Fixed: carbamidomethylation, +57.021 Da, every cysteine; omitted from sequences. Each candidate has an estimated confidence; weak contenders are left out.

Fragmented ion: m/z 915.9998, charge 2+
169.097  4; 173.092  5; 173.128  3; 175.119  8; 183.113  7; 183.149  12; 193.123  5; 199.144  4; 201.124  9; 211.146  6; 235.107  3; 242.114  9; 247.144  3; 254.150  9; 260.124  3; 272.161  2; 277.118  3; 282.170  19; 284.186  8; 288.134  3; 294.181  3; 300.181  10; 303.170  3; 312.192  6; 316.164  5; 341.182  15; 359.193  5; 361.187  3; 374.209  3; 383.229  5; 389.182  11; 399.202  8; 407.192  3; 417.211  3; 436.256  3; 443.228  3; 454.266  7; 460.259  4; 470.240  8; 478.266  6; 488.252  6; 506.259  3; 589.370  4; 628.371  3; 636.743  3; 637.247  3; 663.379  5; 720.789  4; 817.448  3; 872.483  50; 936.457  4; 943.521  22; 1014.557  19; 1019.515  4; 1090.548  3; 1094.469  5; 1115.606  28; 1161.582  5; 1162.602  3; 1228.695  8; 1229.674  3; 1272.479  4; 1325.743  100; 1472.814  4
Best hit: VTASFPITAAPGETVTLR, high, 99%
Calculated monoisotopic mass: 1829.9887 Da
Share of listed intensity explained: 71%
Backbone bonds with an ion: 11 of 17
From protein: Membrane protein insertase YidC (yidC, Q1CVG1)
Organism: Myxococcus xanthus
Order taken from the database: V1-T2, P11-E13, T14-L17
Identified fragments: 169.10: AP internal, 173.09: TA internal, 173.13: a2, 175.12: y1, 183.11: b2-H2O, 183.15: PI-CO internal, 201.12: b2, 211.15: PI internal, 235.11: SF internal, 242.11: TAS-H2O internal, 254.15: b3-H2O, 260.12: TAS internal, 272.16: b3, 294.18: PIT-H2O internal, 312.19: PIT internal, 341.18: b4-H2O, 359.19: b4, 383.23: PITA internal, 407.19: TASF internal, 454.27: PITAA internal, 478.27: a5, 488.25: b5-H2O, 506.26: b5, 589.37: y5, 663.38: y13^2, 817.45: b8, 872.48: y8, 943.52: y9, 1014.56: y10, 1115.61: y11, 1228.70: y12, 1325.74: y13, 1472.81: y14

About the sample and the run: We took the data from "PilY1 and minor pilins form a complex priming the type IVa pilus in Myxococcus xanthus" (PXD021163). The sample was obtained from Myxococcus xanthus DK 1622. The study asks how PilY1 and four minor pilins contribute to type IVa pilus extension in Myxococcus xanthus. Label-free proteomics was used on whole-cell extracts of cells grown on CTT agar and on pull-downs of tagged PilY1.3 or PilW3 against tagged GFP controls, to find interaction partners within the pilus machine. The sample: strain: DK1622 derivative. Digestion protease: trypsin. The spectra were recorded on Q Exactive.